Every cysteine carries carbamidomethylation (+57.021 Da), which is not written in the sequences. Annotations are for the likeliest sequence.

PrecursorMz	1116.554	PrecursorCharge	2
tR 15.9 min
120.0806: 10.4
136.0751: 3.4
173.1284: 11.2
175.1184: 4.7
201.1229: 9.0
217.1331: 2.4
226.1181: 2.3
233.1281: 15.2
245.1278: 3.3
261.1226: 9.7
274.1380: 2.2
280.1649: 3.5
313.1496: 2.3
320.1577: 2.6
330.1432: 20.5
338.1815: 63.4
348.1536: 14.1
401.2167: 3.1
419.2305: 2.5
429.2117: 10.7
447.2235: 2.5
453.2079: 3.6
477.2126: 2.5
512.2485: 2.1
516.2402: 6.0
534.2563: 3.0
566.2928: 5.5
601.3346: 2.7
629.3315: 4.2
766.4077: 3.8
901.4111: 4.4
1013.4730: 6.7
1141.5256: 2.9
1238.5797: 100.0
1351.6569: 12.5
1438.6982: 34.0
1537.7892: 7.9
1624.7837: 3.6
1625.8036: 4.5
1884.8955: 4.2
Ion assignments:
* 175.1184 = y1
* 338.1815 = y2
* 453.2079 = y3
* 566.2928 = y4
* 766.4077 = y6
* 1013.4730 = y8
* 1141.5256 = y9
* 1238.5797 = y10
* 1351.6569 = y11
* 1438.6982 = y12
* 1624.7837 = y14
* 1884.8955 = y16
* 201.1229 = b2
* 173.1284 = a2
* 217.1331 = internal-FP-CO
* 226.1181 = internal-PQ
* 233.1281 = internal-PY-CO
* 245.1278 = internal-FP
* 261.1226 = internal-PY
* 274.1380 = internal-SVS
* 313.1496 = internal-PQS
* 330.1432 = internal-PYS-H2O
* 348.1536 = internal-PYS
* 447.2235 = internal-PYSV
* 534.2563 = internal-PYSVS
* 120.0806 = imm(F)
* 136.0751 = imm(Y)
Top hit: SIFPYSVSLPQSCSILDYR, probability 99%
Mods: only the fixed ones; Explained intensity: 86%; Cleavages seen: 13 of 18; Measured neutral mass: 2231.093 Da

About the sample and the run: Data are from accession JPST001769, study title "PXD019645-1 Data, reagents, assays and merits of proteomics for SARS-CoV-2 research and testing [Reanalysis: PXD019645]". The sample was digested using trypsin. The instrument in this experiment was Orbitrap Fusion Lumos.